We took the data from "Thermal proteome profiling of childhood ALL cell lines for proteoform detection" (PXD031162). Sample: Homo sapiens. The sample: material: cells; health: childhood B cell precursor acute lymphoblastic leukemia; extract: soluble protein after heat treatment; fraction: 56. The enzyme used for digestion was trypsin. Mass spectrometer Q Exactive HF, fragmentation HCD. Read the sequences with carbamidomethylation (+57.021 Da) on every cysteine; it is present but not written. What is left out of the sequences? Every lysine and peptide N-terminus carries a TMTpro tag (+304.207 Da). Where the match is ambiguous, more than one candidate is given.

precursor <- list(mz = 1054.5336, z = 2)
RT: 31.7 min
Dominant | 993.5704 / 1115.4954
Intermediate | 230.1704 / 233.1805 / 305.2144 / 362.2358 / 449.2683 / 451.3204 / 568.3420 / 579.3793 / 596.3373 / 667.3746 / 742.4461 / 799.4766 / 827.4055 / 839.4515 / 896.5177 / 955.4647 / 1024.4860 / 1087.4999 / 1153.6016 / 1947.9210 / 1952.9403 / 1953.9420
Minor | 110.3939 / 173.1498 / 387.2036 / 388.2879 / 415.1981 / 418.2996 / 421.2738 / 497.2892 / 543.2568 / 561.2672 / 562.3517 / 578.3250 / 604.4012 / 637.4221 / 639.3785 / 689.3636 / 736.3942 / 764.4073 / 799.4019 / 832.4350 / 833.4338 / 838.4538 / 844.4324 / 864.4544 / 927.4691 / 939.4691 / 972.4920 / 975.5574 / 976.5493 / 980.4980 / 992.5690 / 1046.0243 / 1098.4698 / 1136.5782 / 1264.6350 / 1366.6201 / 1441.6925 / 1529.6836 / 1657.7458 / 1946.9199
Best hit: GSFACQCPPGYQK
Assignment confidence: very strong
Other possibilities: nothing close
Elemental formula: C80[13C]14H144N20[15N]4O26S2; Matched intensity: 71%; Bonds covered: 11 of 12; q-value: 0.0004; Order not shown by the fragments: P9-G10
Explained peaks:
993.5704,y6+
1115.4954,b7+
451.3204,y1+
896.5177,y5+
667.3746,b4+
1087.4999,a7+
955.4647,b6+
596.3373,b3+
579.3793,y2+
827.4055,b5+
449.2683,b2+
305.2144,whole tag
1153.6016,y7+
362.2358,b1+
568.3420,a3+
742.4461,y3+
497.2892,y6++
927.4691,a6+
562.3517,y2-NH3+
543.2568,int PPGYQ
639.3785,a4+
1441.6925,y9+
1046.0243,p-NH3++
421.2738,a2+
976.5493,y6-NH3+
1529.6836,b11+
1136.5782,y7-NH3+
578.3250,b3-H2O+
1366.6201,b10+
1264.6350,y8-NH3+
1657.7458,b12+
1098.4698,b7-NH3+
415.1981,int PPGY